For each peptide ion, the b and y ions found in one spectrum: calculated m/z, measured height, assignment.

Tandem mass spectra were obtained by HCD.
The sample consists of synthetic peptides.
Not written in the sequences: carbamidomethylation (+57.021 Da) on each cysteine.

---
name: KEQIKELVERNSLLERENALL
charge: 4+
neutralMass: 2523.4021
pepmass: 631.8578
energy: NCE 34
msms:
  132.10: 76  # y1
  245.19: 15  # y2
  258.14: 6  # b2
  378.72: 3  # b6++
  386.20: 8  # b3
  435.26: 1  # b7++
  485.60: 3  # b12+++
  499.29: 10  # b4
  627.38: 8  # b5
  636.35: 1  # y11++
  656.04: 3  # b16+++
  684.39: 3  # b11++
  699.06: 4  # b17+++
  714.40: 3  # y12++
  715.41: 3  # y6
  727.90: 7  # b12++
  737.07: 83  # b18+++
  756.43: 6  # b6
  760.75: 100  # b19+++
  778.92: 7  # y13++
  784.44: 8  # b13++
  798.44: 39  # b20+++
  799.44: 11  # y20+++
  828.46: 13  # y14++
  840.99: 3  # b14++
  844.45: 4  # y7
  885.00: 10  # y15++
  905.51: 3  # b15++
  949.52: 10  # y16++
  957.54: 4  # y8
  1013.57: 3  # y17++
  1105.10: 1  # b18++
  1140.62: 6  # b19++

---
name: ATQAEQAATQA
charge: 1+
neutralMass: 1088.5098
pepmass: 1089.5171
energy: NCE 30
msms:
  173.09: 23  # b2
  218.11: 36  # y2
  301.15: 55  # b3
  372.19: 93  # b4
  390.20: 25  # y4
  461.24: 19  # y5
  501.23: 100  # b5
  589.29: 32  # y6
  700.33: 28  # b7
  872.41: 42  # b9

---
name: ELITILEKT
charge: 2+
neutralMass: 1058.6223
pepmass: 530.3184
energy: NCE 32
msms:
  120.07: 13  # y1
  243.13: 78  # b2
  248.16: 60  # y2
  302.19: 2  # y5++
  356.22: 14  # b3
  377.20: 31  # y3
  409.26: 3  # y7++
  457.27: 34  # b4
  490.29: 72  # y4
  570.35: 9  # b5
  603.37: 51  # y5
  704.42: 100  # y6
  817.50: 54  # y7
  930.59: 3  # y8

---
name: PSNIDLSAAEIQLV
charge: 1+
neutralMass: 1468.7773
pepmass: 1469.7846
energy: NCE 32
msms:
  299.14: 61  # b3
  412.22: 47  # b4
  527.25: 100  # b5
  640.33: 33  # b6
  727.36: 20  # b7
  798.40: 11  # b8
  869.44: 15  # b9
  998.48: 28  # b10
  1111.56: 11  # b11

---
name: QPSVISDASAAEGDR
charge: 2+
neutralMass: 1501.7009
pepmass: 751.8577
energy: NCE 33
msms:
  175.12: 22  # y1
  226.12: 3  # b2
  290.15: 1  # y2
  313.15: 2  # b3
  347.17: 19  # y3
  412.22: 2  # b4
  476.21: 6  # y4
  547.25: 9  # y5
  618.28: 9  # y6
  687.83: 3  # y14++
  705.32: 19  # y7
  776.35: 39  # y8
  891.38: 23  # y9
  978.41: 100  # y10
  1091.50: 50  # y11
  1190.56: 6  # y12
  1277.60: 25  # y13

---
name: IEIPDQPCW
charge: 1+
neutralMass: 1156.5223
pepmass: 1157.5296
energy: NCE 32
msms:
  243.13: 15  # b2
  356.22: 4  # b3
  365.13: 29  # y2
  462.18: 100  # y3
  590.24: 4  # y4
  696.36: 6  # b6
  802.32: 33  # y6
  915.40: 7  # y7

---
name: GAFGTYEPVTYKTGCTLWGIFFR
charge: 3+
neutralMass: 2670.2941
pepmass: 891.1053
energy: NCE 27
msms:
  129.07: 1  # b2
  175.12: 2  # y1
  276.13: 5  # b3
  322.19: 2  # y2
  333.16: 5  # b4
  434.20: 6  # b5
  469.26: 5  # y3
  582.34: 2  # y4
  597.27: 3  # b6
  639.36: 13  # y5
  726.31: 6  # b7
  743.39: 6  # y12++
  824.92: 6  # y13++
  825.44: 20  # y6
  875.44: 11  # y14++
  924.98: 3  # y15++
  938.52: 4  # y7
  973.50: 100  # y16++
  1016.98: 1  # b18++
  1023.48: 1  # b10
  1038.02: 29  # y17++
  1119.56: 35  # y18++
  1170.08: 14  # y19++
  1198.59: 30  # y20++
  1199.60: 24  # y9
  1256.62: 7  # y10
  1272.12: 3  # y21++
  1357.67: 9  # y11
  1485.77: 4  # y12
  1648.83: 1  # y13
  1749.88: 1  # y14

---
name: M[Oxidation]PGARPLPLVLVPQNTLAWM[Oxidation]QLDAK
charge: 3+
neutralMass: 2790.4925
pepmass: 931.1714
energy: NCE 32
msms:
  147.11: 4  # y1
  218.15: 9  # y2
  245.10: 3  # b2
  333.18: 7  # y3
  370.20: 2  # b7++
  418.73: 16  # b8++
  446.26: 4  # y4
  475.27: 61  # b9++
  524.80: 100  # b10++
  529.26: 1  # b5
  574.32: 7  # y5
  581.34: 31  # b11++
  721.35: 11  # y6
  739.39: 8  # b7
  766.38: 29  # y13++
  907.43: 15  # y7
  949.53: 30  # b9
  978.47: 17  # y8
  1048.60: 44  # b10
  1091.56: 8  # y9
  1161.68: 22  # b11
  1192.60: 5  # y10
  1260.75: 57  # b12
  1306.65: 10  # y11
  1434.70: 1  # y12
  1531.76: 43  # y13

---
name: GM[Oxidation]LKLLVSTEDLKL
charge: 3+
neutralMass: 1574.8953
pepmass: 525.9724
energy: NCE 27
msms:
  132.10: 13  # y1
  205.06: 15  # b2
  260.20: 27  # y2
  280.17: 1  # b5++
  309.18: 1  # y5++
  318.15: 9  # b3
  336.71: 17  # b6++
  359.70: 18  # y6++
  373.28: 24  # y3
  386.24: 13  # b7++
  403.22: 15  # y7++
  429.76: 7  # b8++
  446.24: 7  # b4
  452.75: 4  # y8++
  488.31: 24  # y4
  559.33: 31  # b5
  617.35: 36  # y5
  629.88: 2  # y11++
  672.41: 100  # b6
  686.43: 6  # y12++
  718.40: 28  # y6
  771.48: 31  # b7
  805.43: 65  # y7
  858.51: 5  # b8
  904.50: 8  # y8
  1203.63: 1  # b11
  1316.71: 2  # b12